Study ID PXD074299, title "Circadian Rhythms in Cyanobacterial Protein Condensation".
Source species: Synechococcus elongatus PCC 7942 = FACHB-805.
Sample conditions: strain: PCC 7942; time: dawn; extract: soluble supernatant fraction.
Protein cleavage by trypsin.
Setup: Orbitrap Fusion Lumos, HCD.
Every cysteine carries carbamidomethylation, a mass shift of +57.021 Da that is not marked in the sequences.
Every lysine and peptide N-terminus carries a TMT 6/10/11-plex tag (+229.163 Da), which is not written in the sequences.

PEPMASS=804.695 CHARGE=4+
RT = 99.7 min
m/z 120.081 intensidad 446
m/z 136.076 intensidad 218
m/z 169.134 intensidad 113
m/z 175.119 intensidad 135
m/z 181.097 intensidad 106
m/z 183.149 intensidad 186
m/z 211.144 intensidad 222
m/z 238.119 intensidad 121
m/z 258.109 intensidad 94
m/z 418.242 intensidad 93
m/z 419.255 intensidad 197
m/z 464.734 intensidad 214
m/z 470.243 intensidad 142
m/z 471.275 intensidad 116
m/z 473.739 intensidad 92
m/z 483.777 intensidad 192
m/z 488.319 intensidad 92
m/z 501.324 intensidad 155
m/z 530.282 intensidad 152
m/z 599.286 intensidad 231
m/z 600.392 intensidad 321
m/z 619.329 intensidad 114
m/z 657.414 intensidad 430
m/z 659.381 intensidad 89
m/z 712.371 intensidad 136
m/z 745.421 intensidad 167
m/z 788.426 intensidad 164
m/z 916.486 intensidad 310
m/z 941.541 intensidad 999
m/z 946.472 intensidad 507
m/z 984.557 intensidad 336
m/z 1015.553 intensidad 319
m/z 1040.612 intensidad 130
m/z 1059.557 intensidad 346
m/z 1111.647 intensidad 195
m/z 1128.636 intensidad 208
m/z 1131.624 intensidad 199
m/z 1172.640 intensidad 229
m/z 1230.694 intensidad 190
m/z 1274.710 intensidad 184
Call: IASVGPTEFVPLMQELYAVPVQESLIR
Posterior probability: 99%
Mods: only the fixed ones
Share of listed intensity explained: 60%
Cleavages seen: 13 of 26
Measured neutral mass: 3214.751 Da
Order not fixed by the main ion series: I1-S3, P6-E8, P11-L16, P20-V21, Q22-E23, S24-I26
Identified fragments:
m/z 120.081 intensidad 446 (F immonium)
m/z 136.076 intensidad 218 (Y immonium)
m/z 169.134 intensidad 113 (unknown)
m/z 175.119 intensidad 135 (y1)
m/z 181.097 intensidad 106 (unknown)
m/z 183.149 intensidad 186 (internal PL-CO)
m/z 211.144 intensidad 222 (internal PL)
m/z 238.119 intensidad 121 (unknown)
m/z 258.109 intensidad 94 (internal QE)
m/z 418.242 intensidad 93 (unknown)
m/z 419.255 intensidad 197 (unknown)
m/z 464.734 intensidad 214 (unknown)
m/z 470.243 intensidad 142 (internal PLMQ)
m/z 471.275 intensidad 116 (y8^2)
m/z 473.739 intensidad 92 (unknown)
m/z 483.777 intensidad 192 (unknown)
m/z 488.319 intensidad 92 (y4)
m/z 501.324 intensidad 155 (b3)
m/z 530.282 intensidad 152 (unknown)
m/z 599.286 intensidad 231 (internal PLMQE)
m/z 600.392 intensidad 321 (b4)
m/z 619.329 intensidad 114 (unknown)
m/z 657.414 intensidad 430 (b5)
m/z 659.381 intensidad 89 (unknown)
m/z 712.371 intensidad 136 (internal PLMQEL)
m/z 745.421 intensidad 167 (y6)
m/z 788.426 intensidad 164 (unknown)
m/z 916.486 intensidad 310 (unknown)
m/z 941.541 intensidad 999 (y8)
m/z 946.472 intensidad 507 (unknown)
m/z 984.557 intensidad 336 (b8)
m/z 1015.553 intensidad 319 (unknown)
m/z 1040.612 intensidad 130 (y9)
m/z 1059.557 intensidad 346 (unknown)
m/z 1111.647 intensidad 195 (y10)
m/z 1128.636 intensidad 208 (unknown)
m/z 1131.624 intensidad 199 (b9)
m/z 1172.640 intensidad 229 (unknown)
m/z 1230.694 intensidad 190 (b10)
m/z 1274.710 intensidad 184 (y11)